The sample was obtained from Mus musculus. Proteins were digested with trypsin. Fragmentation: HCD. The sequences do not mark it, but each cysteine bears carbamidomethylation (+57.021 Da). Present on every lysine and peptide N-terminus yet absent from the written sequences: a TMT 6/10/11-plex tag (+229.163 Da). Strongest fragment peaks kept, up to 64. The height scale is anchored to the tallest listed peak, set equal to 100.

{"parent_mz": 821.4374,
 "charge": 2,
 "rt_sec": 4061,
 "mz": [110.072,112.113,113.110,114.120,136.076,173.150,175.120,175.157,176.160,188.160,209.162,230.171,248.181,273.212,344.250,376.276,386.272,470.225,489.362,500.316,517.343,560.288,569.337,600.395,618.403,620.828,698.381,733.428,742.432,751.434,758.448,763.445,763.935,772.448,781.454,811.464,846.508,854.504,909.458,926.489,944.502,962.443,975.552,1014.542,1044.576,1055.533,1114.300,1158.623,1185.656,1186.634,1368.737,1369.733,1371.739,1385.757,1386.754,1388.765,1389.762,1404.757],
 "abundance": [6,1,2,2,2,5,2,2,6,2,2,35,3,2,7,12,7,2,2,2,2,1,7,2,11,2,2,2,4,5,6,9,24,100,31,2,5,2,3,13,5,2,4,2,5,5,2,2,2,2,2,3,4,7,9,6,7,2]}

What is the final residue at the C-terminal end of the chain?
Lysine, symbol K.

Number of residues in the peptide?
The peptide has 9 residues.

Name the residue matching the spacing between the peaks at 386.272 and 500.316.
The spacing comes out at 114.044. That corresponds to asparagine (N), residue mass 114.043.

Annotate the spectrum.
376.276 y1 +K, 489.362 y2 +L, 618.403 y3 +E, 733.428 y4 +D, 846.508 y5 +I, 975.552 y6 +E, 386.272 b1 +R, 500.316 b2 +N, 600.395 y3-H2O, 1044.576 y7-H3PO4, 1158.623 y8-H3PO4, 569.337 b3-H3PO4, 698.381 b4-H3PO4, 811.464 b5-H3PO4, 926.489 b6-H3PO4, 1055.533 b7-H3PO4, 772.448 parent-H3PO4++, 230.171 tag ion

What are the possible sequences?
RNS[Phospho]EIDELK
Match probability: 0.99

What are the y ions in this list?
y1, y2, y3, y4, y5 and y6.

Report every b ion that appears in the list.
b1 and b2.

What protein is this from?
Pericentrin (Pcnt, P48725), residues 1435 to 1443.

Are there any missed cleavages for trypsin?
The number of missed sites is 1: after R1.